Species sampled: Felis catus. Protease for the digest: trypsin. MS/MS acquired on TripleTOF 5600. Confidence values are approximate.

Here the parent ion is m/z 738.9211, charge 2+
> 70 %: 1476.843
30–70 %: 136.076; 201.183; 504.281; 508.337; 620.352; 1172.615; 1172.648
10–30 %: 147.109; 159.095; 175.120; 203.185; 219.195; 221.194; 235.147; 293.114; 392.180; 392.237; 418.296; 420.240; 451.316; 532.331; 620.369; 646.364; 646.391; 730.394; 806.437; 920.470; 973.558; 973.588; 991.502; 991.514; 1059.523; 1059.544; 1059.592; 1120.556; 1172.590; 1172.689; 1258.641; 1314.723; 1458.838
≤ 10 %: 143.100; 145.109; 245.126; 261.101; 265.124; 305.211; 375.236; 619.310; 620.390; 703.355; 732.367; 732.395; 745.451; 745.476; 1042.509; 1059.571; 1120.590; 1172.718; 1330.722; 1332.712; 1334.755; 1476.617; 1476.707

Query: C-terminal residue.
R (arginine).

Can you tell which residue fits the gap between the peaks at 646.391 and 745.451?
Peak-to-peak difference 99.060; matches valine (V), residue mass 99.068.

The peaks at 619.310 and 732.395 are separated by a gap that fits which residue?
The gap is 113.085, which matches leucine or isoleucine (L/I), residue mass 113.084.

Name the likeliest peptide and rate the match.
[iTRAQ8plex]-LNNVLDELSR (99%)

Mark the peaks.
y1 = 175.120; y3 = 375.236; y4 = 504.281; y5 = 619.310; y6 = 732.395; y9 = 1059.544; b1 = 418.296; b2 = 532.331; b3 = 646.391; b4 = 745.451; b6 = 973.558; y2-NH3 = 245.126; y9-NH3 = 1042.509; p-NH3++ = 730.394; p = 1476.843; intact tag = 305.211